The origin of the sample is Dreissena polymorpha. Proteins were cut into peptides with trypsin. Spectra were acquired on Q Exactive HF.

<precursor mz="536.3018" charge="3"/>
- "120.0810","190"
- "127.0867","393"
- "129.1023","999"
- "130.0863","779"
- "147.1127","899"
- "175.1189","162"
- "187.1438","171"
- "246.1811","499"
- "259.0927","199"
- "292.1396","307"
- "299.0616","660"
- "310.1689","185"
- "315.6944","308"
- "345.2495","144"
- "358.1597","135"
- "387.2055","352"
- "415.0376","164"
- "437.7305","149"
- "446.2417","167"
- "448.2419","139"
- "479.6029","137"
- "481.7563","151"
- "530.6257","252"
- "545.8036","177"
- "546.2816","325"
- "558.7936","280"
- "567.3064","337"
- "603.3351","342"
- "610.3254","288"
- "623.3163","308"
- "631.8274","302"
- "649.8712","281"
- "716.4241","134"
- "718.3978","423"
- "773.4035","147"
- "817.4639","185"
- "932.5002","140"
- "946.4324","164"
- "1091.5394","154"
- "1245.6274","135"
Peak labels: 147.1127 is y1 | 246.1811 is y2 | 345.2495 is y3 | 603.3351 is y5 | 716.4241 is y6 | 817.4639 is y7 | 932.5002 is y8 | 649.8712 is y11++ | 718.3978 is y12++ | 446.2417 is b7++ | 567.3064 is b9++ | 631.8274 is b10++ | 129.1023 is y1-H2O | 130.0863 is y1-NH3 | 292.1396 is b2-NH3 | 448.2419 is b3-NH3 | 773.4035 is b6-NH3 | 387.2055 is b6-NH3++ | 437.7305 is b7-NH3++ | 558.7936 is b9-NH3++ | 1245.6274 is b10-NH3 | 623.3163 is b10-NH3++ | 530.6257 is precursor-NH3+++ | 259.0927 is internal-EE | 358.1597 is internal-EEV
Top candidate: (carb)-KHRPIDTLEEVVK, about even; K(carb)HRPIDTLEEVVK, less likely
These differ only in where the modification sits.
Protein match: Malic enzyme NAD-binding domain-containing protein (DPMN_050874, A0A9D4CIQ5)